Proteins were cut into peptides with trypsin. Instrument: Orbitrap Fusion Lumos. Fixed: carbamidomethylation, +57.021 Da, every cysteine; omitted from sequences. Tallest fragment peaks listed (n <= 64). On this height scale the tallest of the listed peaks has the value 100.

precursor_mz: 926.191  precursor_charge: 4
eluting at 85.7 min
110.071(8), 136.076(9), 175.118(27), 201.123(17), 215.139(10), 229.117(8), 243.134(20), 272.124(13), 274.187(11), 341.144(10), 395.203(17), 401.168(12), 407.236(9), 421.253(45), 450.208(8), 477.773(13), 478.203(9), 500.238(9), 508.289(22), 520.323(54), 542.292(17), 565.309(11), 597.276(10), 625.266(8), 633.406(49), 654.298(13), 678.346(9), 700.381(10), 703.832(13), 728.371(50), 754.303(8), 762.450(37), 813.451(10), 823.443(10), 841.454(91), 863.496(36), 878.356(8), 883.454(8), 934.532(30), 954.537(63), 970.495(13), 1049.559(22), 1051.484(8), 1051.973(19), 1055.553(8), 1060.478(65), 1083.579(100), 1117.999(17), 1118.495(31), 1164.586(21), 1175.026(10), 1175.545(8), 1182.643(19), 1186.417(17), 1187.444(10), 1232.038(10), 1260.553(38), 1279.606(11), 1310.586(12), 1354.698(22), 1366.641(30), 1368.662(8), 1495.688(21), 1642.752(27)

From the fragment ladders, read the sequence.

A neutral mass of 3700.735 Da follows from the precursor at m/z 926.191 with charge 4+.

y ladder as read from the C-terminus, with water plus a proton (19.018) as the base:
y1 175.118: +156.100 = R
y2 274.187: +99.069 = V
y3 421.253: +147.066 = F
y4 520.323: +99.070 = V
y5 633.406: +113.083 = L/I
y6 762.450: +129.044 = E
y7 863.496: +101.046 = T
y8 934.532: +71.036 = A
y9 1049.559: +115.027 = D
y10 1164.586: +115.027 = D
y11 1279.606: +115.020 = D
y12 1366.641: +87.035 = S
y13 1495.688: +129.047 = E
y14 1642.752: +147.064 = F
Gap between the last y ion and the whole peptide (MH+): 2058.99 = an unresolved gap

From the N-terminus, the b series, with one proton (1.007) as its origin:
b2 201.123: +200.116 = a gap, perhaps L/I + S, or T + V
b4 395.203: +194.080 = a gap, perhaps G + H
b5 508.289: +113.086 = L/I
b6 565.309: +57.020 = G
b7 728.371: +163.062 = Y
b8 841.454: +113.083 = L/I
b9 954.537: +113.083 = L/I
b10 1083.579: +129.042 = E
b11 1182.643: +99.064 = V
b13 1354.698: +172.055 = a gap, perhaps D + G

From b 1354.698, y 1642.752 and the neutral mass: 705.30 = an unresolved gap

Combined: (200.116 Da)(194.080 Da)LGYLLEV(172.055 Da)(705.30 Da)FESDDDATELVFVR. These steps give only the mass of each gap. I and L are not distinguished.

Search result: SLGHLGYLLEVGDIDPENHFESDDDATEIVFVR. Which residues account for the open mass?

SL accounts for the 200.116 gap (calc. 200.116).
GH accounts for the 194.080 gap (calc. 194.080).
GD accounts for the 172.055 gap (calc. 172.048).
IDPENH accounts for the 705.30 gap (calc. 705.308).
Total: 3700.753 Da calculated, 3700.735 Da from the precursor.

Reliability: confident, 99%
Peak labels:
* 110.071 = imm. H
* 136.076 = imm. Y
* 175.118 = y1
* 201.123 = b2
* 215.139 = int. LE-CO
* 229.117 = int. EV
* 243.134 = int. LE
* 272.124 = int. VGD
* 274.187 = y2
* 341.144 = int. PEN
* 395.203 = b4
* 401.168 = int. EVGD
* 421.253 = y3
* 477.773 = b9 2+
* 478.203 = int. PENH
* 508.289 = b5
* 520.323 = y4
* 542.292 = b10 2+
* 565.309 = b6
* 625.266 = int. PENHF
* 633.406 = y5
* 728.371 = b7
* 762.450 = y6
* 823.443 = b8-H2O
* 841.454 = b8
* 863.496 = y7
* 934.532 = y8
* 954.537 = b9
* 1049.559 = y9
* 1051.484 = y18-H2O 2+
* 1051.973 = y18-NH3 2+
* 1060.478 = y18 2+
* 1083.579 = b10
* 1117.999 = y19 2+
* 1118.495 = y19 2+ isotope
* 1164.586 = y10
* 1182.643 = b11
* 1232.038 = y21 2+
* 1260.553 = y22 2+
* 1279.606 = y11
* 1354.698 = b13
* 1366.641 = y12
* 1495.688 = y13
* 1642.752 = y14